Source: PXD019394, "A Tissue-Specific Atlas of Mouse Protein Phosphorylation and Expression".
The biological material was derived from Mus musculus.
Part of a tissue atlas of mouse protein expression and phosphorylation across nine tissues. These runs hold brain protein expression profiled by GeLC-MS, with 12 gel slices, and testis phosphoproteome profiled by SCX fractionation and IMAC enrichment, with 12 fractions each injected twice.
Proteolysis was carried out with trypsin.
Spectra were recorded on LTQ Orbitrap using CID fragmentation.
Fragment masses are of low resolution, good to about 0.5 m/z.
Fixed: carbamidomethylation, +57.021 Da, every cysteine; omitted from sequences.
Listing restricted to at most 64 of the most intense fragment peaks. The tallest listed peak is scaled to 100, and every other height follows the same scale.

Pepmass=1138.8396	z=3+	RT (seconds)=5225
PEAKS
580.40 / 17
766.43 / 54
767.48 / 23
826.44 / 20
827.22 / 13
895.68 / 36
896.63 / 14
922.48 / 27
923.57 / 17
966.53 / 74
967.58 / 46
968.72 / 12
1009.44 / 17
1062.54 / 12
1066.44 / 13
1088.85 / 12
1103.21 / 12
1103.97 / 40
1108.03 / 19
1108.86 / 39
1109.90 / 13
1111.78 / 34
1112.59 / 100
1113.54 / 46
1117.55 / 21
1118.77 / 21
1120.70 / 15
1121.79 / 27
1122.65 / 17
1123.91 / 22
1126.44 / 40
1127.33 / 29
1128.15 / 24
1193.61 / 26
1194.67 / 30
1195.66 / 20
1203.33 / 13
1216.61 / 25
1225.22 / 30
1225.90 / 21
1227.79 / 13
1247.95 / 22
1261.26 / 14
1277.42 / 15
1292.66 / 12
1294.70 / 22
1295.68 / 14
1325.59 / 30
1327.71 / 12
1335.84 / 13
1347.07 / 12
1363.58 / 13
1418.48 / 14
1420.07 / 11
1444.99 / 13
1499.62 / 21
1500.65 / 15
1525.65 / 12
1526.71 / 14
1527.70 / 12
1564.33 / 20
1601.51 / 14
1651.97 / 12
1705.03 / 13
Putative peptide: IN[+0.9840]GCYEALSGGATTEGFEDFTGGIAEWYELR
Estimated confidence: 0.80
Measured neutral mass: 3413.497 Da
Peak annotations: y(4) 580.40; y(5) 766.43; y(6) 895.68; y(7) 966.53; y(10) 1193.61; y(11) 1294.70; b(8) 922.48; b(9) 1009.44; b(10) 1066.44; b(12) 1194.67; b(15) 1525.65; b(21)++ 1111.78; b(24)++ 1225.22; b(27)++ 1418.48; b(28)++ 1499.62; b(29)++ 1564.33; y(8)-NH3 1062.54; y(5) 13C 767.48; y(6) 13C 896.63; b(8) 13C 923.57; y(7) 13C 967.58; b(12) 13C 1195.66